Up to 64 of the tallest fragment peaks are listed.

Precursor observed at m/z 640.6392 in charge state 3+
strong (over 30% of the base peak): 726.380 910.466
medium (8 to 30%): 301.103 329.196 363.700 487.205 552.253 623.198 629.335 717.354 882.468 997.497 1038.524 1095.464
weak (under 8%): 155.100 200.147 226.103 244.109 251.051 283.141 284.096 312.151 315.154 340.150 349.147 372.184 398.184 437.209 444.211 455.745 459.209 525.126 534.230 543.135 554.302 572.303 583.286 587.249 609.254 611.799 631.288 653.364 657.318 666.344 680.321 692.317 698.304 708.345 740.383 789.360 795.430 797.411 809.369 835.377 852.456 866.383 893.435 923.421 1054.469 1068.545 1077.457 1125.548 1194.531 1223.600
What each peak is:
- b5(2+), 244.11
- b3-H2O, 283.14
- y3, 329.20
- y7(2+), 363.70
- b9(2+), 398.18
- int PGGPGA, 437.21
- y4, 444.21
- b5, 487.21
- y5-H2O, 554.30
- y5, 572.30
- y13(2+), 611.80
- y6, 629.34
- b8, 698.30
- y16-H2O(2+), 708.35
- y16(2+), 717.35
- y7, 726.38
- y9, 882.47
- b11, 923.42
- y10, 997.50
- y11, 1068.55
- b13-H2O, 1077.46
- b13, 1095.46
- y12, 1125.55
- b14, 1194.53
Proposed sequence: GDKGEPGGPGADGVPGKDGPR
Conf.: high
Modified residues: none; Formula: C79H126N26O30; Mass error: -9.1 ppm; Share of listed intensity explained: 53%; Bond coverage: 12 of 20; Source protein: Collagen alpha-1(III) chain (COL3A1, P02461); Position in protein: 741-761; Protein's organism: Homo sapiens

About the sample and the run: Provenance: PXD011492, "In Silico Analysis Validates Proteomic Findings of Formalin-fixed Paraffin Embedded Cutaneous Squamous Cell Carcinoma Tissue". The biological material was derived from Homo sapiens. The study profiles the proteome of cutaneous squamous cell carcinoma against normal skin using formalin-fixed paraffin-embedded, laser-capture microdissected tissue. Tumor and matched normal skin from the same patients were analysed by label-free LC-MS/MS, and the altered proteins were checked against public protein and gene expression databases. Sample conditions: material: skin tissue, formalin-fixed paraffin-embedded, laser-capture microdissected; clinical group: normal skin. The protease used was trypsin. Tandem mass spectra were obtained on LTQ Orbitrap.